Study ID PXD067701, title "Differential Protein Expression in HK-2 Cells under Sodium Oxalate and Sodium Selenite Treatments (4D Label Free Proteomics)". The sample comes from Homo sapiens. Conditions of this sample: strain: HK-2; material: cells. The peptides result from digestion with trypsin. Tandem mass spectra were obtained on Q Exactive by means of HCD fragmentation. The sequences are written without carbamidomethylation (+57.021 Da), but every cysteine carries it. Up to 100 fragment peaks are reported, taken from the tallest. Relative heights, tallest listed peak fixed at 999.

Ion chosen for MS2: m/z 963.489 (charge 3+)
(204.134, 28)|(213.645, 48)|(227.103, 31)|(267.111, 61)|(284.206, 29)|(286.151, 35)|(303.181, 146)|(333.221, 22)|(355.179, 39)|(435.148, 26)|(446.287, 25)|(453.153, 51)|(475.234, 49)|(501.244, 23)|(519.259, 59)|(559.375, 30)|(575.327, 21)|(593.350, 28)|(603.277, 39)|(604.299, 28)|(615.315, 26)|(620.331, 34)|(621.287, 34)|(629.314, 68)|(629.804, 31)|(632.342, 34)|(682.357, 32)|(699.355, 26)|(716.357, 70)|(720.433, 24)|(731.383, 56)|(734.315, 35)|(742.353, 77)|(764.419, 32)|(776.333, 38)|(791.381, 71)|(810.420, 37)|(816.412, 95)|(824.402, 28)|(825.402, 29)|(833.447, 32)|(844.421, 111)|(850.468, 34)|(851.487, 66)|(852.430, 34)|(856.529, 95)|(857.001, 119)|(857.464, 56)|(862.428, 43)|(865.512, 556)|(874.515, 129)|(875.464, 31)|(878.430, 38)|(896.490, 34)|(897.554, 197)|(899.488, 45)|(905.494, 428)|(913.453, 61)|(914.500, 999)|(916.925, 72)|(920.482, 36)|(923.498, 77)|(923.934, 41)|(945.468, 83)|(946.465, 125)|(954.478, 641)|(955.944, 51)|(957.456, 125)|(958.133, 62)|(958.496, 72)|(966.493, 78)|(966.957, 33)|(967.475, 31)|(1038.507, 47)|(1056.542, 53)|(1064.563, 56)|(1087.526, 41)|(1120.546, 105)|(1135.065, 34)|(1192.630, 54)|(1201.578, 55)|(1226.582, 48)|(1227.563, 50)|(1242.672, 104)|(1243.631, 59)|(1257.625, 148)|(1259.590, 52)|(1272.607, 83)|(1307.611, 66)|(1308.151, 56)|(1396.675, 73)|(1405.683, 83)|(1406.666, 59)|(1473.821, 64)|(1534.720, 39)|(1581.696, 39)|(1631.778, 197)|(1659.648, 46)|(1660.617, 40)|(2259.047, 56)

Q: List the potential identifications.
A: KFACNGTVIEHPEYGEVIQLQGDQR
Match probability: 0.99
Close rivals: n/a

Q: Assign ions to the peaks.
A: 286.151 -> y2-NH3 | 303.181 -> y2 | 475.234 -> y4 | 603.277 -> y5 | 621.287 -> b5 | 629.314 -> b11^2 | 699.355 -> y6-NH3 | 716.357 -> y6 | 742.353 -> b13^2 | 816.412 -> y14^2 | 844.421 -> y7 | 878.430 -> b8 | 916.925 -> b16^2 | 957.456 -> parent-H2O^3 | 1120.546 -> b10 | 1135.065 -> b20-NH3^2 | 1257.625 -> b11 | 1405.683 -> y12 | 1534.720 -> y13 | 1631.778 -> y14